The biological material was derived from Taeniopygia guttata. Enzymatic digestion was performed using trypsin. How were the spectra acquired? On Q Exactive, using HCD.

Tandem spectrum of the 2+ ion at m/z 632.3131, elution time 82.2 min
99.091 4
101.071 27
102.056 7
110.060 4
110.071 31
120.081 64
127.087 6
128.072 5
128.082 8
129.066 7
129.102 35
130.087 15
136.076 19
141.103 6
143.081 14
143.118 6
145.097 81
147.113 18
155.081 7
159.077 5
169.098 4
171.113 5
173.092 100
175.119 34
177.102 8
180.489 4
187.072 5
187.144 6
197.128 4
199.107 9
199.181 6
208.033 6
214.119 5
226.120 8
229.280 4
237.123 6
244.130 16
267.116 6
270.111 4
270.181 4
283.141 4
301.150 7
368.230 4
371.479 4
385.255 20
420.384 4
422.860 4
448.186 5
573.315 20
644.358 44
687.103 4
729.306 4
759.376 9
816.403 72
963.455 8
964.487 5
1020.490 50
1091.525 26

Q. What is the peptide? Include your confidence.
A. TAAGFGDAGMPIR, 99%

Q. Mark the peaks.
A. {"y1": 175.119, "y3": 385.255, "y5": 573.315, "y6": 644.358, "y7": 759.376, "y8": 816.403, "y9": 963.455, "y10": 1020.490, "y11": 1091.525, "b2": 173.092, "b3": 244.130, "b4": 301.150, "y3-17": 368.230, "b2-18": 155.081, "b3-18": 226.120, "b4-18": 283.141, "a2": 145.097, "int(AG-28)": 101.071, "int(AG)": 129.066, "int(AA)": 143.081, "int(DA-28)": 159.077, "int(DA)": 187.072, "imm. F": 120.081}

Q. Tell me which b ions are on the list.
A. b2, b3 and b4.

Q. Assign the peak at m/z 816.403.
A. m/z 816.403: y8, the last 8 residues (GDAGMPIR), charge 1+.